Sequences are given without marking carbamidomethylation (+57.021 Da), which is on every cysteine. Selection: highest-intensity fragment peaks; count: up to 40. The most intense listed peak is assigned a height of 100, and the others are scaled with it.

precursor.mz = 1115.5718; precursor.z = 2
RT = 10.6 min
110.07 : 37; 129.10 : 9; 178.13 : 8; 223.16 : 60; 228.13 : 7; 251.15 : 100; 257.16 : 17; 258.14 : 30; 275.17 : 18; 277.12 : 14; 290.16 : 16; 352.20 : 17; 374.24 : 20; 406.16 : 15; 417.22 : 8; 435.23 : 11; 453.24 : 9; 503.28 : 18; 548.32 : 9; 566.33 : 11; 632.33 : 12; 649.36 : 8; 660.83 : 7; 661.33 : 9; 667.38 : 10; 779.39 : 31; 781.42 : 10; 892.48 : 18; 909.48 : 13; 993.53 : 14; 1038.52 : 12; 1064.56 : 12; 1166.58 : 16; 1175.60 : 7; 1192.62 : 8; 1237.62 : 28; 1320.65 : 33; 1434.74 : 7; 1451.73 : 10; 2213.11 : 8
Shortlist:
1. HLTTLTNQEQATIFEEVQK	very strong
Modifications: none; Theoretical neutral mass: 2229.1277 Da; Mass error: +0.6 ppm; Explained intensity: 94%; Cleavages seen: 16 of 18; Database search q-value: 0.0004; Precursor neutral mass: 2229.129 Da
Assignments: 275.17 = y2 | 374.24 = y3 | 503.28 = y4 | 632.33 = y5 | 779.39 = y6 | 892.48 = y7 | 993.53 = y8 | 1064.56 = y9 | 1192.62 = y10 | 661.33 = y11++ | 251.15 = b2 | 352.20 = b3 | 453.24 = b4 | 566.33 = b5 | 667.38 = b6 | 781.42 = b7 | 909.48 = b8 | 1038.52 = b9 | 1166.58 = b10 | 1237.62 = b11 | 1451.73 = b13 | 129.10 = y1-H2O | 257.16 = y2-H2O | 258.14 = y2-NH3 | 1175.60 = y10-NH3 | 435.23 = b4-H2O | 548.32 = b5-H2O | 649.36 = b6-H2O | 1320.65 = b12-H2O | 660.83 = b12-H2O++ | 1434.74 = b13-NH3 | 223.16 = a2 | 228.13 = internal VQ | 277.12 = internal FE | 406.16 = internal FEE | 110.07 = imm(H)

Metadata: enzyme=trypsin. The data come from Orbitrap Fusion Lumos.